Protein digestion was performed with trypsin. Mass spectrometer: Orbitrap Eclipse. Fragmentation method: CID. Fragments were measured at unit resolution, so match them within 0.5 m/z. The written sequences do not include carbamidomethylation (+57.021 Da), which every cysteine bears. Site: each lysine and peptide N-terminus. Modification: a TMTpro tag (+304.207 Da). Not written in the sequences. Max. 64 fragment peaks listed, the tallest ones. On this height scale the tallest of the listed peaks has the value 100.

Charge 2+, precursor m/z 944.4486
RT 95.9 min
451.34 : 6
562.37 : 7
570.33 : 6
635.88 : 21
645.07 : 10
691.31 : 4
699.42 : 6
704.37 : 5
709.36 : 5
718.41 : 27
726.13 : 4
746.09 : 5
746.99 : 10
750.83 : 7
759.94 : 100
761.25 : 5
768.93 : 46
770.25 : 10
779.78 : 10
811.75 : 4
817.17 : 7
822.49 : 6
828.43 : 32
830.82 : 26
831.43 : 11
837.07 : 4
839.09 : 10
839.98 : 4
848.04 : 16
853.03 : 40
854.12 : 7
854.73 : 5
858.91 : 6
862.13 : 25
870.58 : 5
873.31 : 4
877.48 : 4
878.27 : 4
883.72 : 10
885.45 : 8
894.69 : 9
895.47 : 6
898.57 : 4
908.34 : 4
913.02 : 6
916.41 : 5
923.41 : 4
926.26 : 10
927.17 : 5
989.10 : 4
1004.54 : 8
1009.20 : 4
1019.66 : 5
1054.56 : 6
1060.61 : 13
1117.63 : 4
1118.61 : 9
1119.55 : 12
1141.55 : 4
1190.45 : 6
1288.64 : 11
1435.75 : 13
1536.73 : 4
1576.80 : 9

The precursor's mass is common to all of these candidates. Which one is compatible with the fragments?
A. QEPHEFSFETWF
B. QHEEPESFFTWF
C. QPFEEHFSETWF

B fits best.

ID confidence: 99%
Assignments: {"759.94": "b10-18^2", "768.93": "b10^2", "853.03": "b11-18^2", "828.43": "b4", "718.41": "b9^2", "862.13": "b11^2", "1435.75": "b9", "1060.61": "y8", "1288.64": "b8", "645.07": "b8^2", "1054.56": "b6", "699.42": "b3", "570.33": "b2", "1141.55": "b7", "1536.73": "b10", "908.34": "b5-17"}